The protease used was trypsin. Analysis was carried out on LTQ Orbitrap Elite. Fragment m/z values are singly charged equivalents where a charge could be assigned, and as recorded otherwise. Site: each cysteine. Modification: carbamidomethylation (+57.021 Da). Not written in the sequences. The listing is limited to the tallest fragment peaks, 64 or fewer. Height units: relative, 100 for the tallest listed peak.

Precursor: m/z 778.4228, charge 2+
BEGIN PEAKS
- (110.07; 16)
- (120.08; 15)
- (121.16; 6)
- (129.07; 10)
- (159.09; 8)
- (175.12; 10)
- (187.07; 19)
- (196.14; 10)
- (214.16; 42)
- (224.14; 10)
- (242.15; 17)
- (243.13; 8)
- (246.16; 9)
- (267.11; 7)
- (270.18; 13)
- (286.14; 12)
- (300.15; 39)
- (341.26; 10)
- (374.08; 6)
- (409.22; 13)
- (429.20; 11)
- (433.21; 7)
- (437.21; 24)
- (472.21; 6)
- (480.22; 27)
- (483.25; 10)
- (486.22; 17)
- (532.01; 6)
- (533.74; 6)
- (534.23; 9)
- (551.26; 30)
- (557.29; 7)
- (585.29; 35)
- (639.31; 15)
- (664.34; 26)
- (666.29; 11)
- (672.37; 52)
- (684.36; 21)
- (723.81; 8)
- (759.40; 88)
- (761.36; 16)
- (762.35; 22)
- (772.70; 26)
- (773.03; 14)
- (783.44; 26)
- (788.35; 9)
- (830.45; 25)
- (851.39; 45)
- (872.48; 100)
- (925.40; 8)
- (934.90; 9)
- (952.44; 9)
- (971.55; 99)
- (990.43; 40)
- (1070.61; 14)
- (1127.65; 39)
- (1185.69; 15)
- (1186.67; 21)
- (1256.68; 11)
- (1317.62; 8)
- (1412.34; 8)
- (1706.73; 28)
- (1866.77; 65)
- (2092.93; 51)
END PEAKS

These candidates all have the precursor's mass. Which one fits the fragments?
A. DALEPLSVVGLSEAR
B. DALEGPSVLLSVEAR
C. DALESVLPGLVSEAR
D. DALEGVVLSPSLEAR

D, i.e. DALEGVVLSPSLEAR.

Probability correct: 99%
Fragment assignments: 175.12 [y1] | 246.16 [y2] | 672.37 [y6] | 759.40 [y7] | 872.48 [y8] | 971.55 [y9] | 1070.61 [y10] | 1127.65 [y11] | 1256.68 [y12] | 187.07 [b2] | 300.15 [b3] | 429.20 [b4] | 486.22 [b5] | 585.29 [b6] | 684.36 [b7] | 557.29 [a6] | 243.13 [internal LE] | 286.14 [internal EGV]